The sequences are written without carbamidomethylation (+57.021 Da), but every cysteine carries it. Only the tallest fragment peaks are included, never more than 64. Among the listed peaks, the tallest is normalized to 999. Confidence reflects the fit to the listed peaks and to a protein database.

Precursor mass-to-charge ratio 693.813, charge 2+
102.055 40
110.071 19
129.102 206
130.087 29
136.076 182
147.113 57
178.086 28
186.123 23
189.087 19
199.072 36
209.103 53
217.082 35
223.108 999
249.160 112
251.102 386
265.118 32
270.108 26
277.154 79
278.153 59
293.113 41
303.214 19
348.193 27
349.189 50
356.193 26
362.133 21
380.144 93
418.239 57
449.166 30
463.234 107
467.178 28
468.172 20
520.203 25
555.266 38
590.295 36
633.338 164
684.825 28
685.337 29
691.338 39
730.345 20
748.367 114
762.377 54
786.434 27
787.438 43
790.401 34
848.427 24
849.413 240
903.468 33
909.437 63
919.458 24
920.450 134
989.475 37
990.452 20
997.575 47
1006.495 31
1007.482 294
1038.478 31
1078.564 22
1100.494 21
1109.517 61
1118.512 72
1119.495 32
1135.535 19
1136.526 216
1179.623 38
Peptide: SYESATDGINAMK
Assignment confidence: almost certain
Mods: none
Calculated mass: 1385.6133 Da
Bonds covered: 10 of 12
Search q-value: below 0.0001
From protein: Neuropeptide (NEZAVI_LOCUS15768, A0A9P0MZJ6)
Organism: Nezara viridula
Neutral mass: 1385.611 Da
Residues whose order the peaks leave open: S1-Y2, G8-I9
Assignments:
102.055 E immonium
129.102 y1-H2O
130.087 y1-NH3
136.076 Y immonium
147.113 y1
189.087 internal ES-CO
199.072 internal ES-H2O
217.082 internal ES
223.108 a2
251.102 b2
265.118 internal YE-CO
278.153 y2
293.113 internal YE
349.189 y3
356.193 internal GINA
362.133 b3-H2O
380.144 b3
449.166 b4-H2O
463.234 y4
467.178 b4
520.203 b5-H2O
633.338 y6
748.367 y7
849.413 y8
920.450 y9
989.475 y10-H2O
990.452 y10-NH3
1007.482 y10
1118.512 y11-H2O
1119.495 y11-NH3
1136.526 y11

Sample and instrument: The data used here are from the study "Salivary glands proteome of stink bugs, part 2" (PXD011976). The sample analysed here came from Nezara viridula. Salivary gland proteomes of two phytophagous stink bugs, the invasive brown marmorated stink bug and the native southern green stink bug, were characterised by LC-MS/MS to compare salivary protein functions relevant to plant-insect interactions. This part of the dataset holds the southern green stink bug sample. Conditions of this sample: material: salivary glands; sex and stage: mature female; extract: soluble protein extract, trypsin digest. enzyme=trypsin. Mass spectrometer used: Q Exactive Plus.